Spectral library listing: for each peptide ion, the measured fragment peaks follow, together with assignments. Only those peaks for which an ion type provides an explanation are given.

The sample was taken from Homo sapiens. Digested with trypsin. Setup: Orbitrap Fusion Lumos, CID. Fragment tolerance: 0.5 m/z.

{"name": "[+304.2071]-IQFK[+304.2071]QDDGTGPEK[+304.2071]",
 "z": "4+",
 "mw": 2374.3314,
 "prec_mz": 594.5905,
 "ms2": [[339.13, 100, "y3^2"], [849.87, 67, "b10^2"], [821.27, 58, "b9^2"], [367.60, 48, "y4^2"], [451.20, 40, "y1"], [677.27, 40, "y3"], [561.53, 20, "y8^2 or y10^3"], [742.20, 15, "b7^2"], [563.20, 15, "b4^2 or y2-NH3"], [684.80, 12, "b6^2"], [627.20, 11, "b5^2"]]}
Confidence in the match: high